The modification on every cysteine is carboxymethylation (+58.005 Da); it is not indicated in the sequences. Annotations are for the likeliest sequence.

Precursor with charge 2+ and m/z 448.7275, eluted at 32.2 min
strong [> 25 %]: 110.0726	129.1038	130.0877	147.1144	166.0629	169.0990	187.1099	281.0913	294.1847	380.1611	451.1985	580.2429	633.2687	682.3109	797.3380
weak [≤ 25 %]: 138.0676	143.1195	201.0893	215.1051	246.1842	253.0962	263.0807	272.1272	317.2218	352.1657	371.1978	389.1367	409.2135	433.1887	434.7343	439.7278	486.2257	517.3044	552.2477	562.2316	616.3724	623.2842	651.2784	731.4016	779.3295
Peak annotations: y1 147.1144, y2 246.1842, y3 317.2218, y5 517.3044, y6 616.3724, y7 731.4016, b1 166.0629, b2 281.0913, b3 380.1611, b4 451.1985, b5 580.2429, b6 651.2784, y1-18 129.1038, y1-17 130.0877, b2-18 263.0807, b4-18 433.1887, b5-18 562.2316, b6-18 633.2687, a1 138.0676, a2 253.0962, a3 352.1657, a5 552.2477, a6 623.2842, prec-18^2+ 439.7278, internal DV-28 187.1099, internal AE 201.0893, internal DV 215.1051, internal AEA 272.1272, internal VAEA 371.1978, H immonium 110.0726
Assignment: (+27.99)-HDVAEAVK
Match probability: 0.90
Not ruled out: none found
Formula: C38H61N11O14; Mass error: +0.6 ppm; Bond coverage: 7 of 7; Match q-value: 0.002; Neutral mass: 895.440 Da; Order not shown by the fragments: none

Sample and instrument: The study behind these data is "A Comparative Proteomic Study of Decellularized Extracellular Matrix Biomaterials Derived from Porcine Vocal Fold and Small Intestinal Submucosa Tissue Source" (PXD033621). Source species: Sus scrofa. Recorded for this sample: material: small intestinal submucosa; treatment: decellularized (commercial). Enzyme used for proteolysis: trypsin. Acquisition was done on Orbitrap Fusion.